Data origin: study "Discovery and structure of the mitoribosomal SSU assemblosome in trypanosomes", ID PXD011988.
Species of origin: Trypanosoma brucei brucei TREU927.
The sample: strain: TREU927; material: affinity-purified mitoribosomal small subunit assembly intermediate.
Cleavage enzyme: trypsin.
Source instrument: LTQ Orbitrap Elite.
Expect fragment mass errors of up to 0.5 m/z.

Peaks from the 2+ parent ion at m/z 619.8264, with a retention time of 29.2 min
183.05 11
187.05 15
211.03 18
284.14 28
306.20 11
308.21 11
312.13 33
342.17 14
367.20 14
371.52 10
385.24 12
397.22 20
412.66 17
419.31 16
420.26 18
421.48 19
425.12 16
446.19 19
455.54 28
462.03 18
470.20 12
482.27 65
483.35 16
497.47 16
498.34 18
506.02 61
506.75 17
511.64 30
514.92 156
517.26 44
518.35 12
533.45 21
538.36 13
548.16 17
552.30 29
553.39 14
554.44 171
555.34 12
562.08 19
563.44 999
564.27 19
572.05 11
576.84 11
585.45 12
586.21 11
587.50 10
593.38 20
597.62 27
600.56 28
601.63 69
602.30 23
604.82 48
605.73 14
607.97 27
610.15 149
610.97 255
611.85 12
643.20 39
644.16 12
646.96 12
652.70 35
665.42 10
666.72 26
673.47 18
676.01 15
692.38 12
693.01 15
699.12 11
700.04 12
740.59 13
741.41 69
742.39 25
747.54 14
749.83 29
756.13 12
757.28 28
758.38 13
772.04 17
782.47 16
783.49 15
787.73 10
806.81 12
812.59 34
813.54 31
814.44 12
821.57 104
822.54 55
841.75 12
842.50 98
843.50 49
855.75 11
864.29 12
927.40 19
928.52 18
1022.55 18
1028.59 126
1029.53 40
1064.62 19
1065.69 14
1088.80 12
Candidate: IPWTMQGLHR
ID confidence: 99%
PTMs: none; Monoisotopic mass: 1237.6390 Da; Share of listed intensity explained: 58%; Bond coverage: 7 of 9; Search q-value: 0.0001; Protein match: Uncharacterized protein (Tb04.3I12.420, Q583E6); Protein's organism: Trypanosoma brucei; Order taken from the database: G7-L8, H9-R10
Interpreted peaks: {"312.13": "y2", "482.27": "y4", "483.35": "y4+i", "514.92": "y8^2", "554.44": "y9-H2O^2", "563.44": "y9^2", "593.38": "y5-NH3", "610.15": "y5", "610.97": "precursor-H2O^2", "741.41": "y6", "742.39": "y6+i", "757.28": "b6", "758.38": "b6+i", "842.50": "y7", "843.50": "y7+i", "1028.59": "y8", "1029.53": "y8+i"}